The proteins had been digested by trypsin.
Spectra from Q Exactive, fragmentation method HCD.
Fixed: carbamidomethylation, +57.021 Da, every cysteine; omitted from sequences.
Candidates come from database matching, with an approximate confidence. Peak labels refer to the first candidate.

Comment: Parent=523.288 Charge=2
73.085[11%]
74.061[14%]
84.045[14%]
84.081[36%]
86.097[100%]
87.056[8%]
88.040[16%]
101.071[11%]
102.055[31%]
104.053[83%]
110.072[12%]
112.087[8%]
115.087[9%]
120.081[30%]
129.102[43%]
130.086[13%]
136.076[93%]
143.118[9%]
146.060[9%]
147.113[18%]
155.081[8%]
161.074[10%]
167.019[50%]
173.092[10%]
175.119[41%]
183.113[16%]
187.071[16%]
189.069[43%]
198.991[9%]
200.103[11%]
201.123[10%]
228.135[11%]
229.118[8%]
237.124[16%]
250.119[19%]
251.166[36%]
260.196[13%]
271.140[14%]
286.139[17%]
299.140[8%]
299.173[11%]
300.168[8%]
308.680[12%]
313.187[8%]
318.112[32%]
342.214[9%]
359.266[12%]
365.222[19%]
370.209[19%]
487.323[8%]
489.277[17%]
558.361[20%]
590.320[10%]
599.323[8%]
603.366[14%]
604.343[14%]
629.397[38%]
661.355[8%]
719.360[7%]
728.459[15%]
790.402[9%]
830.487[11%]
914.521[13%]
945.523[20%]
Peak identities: 84.05 -> imm(E-18) | 84.08 -> imm(K-17) | 86.10 -> imm(L/I) | 102.06 -> imm(E) | 104.05 -> imm(M) | 129.10 -> y1-18 | 130.09 -> y1-17 | 147.11 -> y1 | 161.07 -> a2 | 189.07 -> b2 | 200.10 -> int. AAG | 228.14 -> int. GAV | 260.20 -> y2 | 271.14 -> int. AAGA | 286.14 -> int. GEV | 299.17 -> int. VAAG | 318.11 -> b3 | 359.27 -> y3 | 487.32 -> y5 | 558.36 -> y6 | 629.40 -> y7 | 728.46 -> y8 | 914.52 -> y10
Plausible peptides:
  MGEVAAGAVLK (prob. 99%)
Modifications: none
Molecular formula: C45H80N12O14S
Intensity explained: 47%
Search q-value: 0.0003
Order not shown by the fragments: G7-A8